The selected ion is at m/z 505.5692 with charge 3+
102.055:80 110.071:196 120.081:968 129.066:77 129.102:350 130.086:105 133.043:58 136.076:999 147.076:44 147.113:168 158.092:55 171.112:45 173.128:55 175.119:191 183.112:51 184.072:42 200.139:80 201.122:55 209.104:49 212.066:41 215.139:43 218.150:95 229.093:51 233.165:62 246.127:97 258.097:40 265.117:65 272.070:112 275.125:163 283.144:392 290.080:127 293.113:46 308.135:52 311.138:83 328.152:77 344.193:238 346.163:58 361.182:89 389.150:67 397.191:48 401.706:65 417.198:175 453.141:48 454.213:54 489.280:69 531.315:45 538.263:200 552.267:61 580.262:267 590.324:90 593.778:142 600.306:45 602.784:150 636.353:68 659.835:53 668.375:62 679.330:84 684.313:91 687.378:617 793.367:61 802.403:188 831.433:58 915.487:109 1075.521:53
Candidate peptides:
- FYEC(cam)IDPTKGER (99%)
Modifications: carbamidomethylation on C4
Calculated mass: 1513.6871 Da
Error: -0.9 ppm
Species: Mus musculus
Matched peaks:
m/z 102.055: immonium E
m/z 120.081: immonium F
m/z 133.043: immonium C(cam)
m/z 136.076: immonium Y
m/z 158.092: y1-NH3
m/z 175.119: y1
m/z 265.117: int YE-CO
m/z 272.070: int EC(cam)-H2O
m/z 283.144: a2
m/z 290.080: int EC(cam)
m/z 293.113: int YE
m/z 311.138: b2
m/z 344.193: y6^2
m/z 361.182: y3
m/z 389.150: int C(cam)ID
m/z 401.706: y7^2
m/z 453.141: int YEC(cam)
m/z 489.280: y4
m/z 538.263: y9^2
m/z 590.324: y5
m/z 593.778: y10-H2O^2
m/z 602.784: y10^2
m/z 684.313: y11^2
m/z 687.378: y6
m/z 802.403: y7
m/z 915.487: y8
m/z 1075.521: y9

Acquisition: Species: Mus musculus. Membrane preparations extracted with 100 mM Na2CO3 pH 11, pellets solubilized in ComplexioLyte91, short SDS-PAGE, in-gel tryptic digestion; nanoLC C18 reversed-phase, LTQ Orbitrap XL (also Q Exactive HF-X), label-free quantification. The peptides result from digestion with trypsin.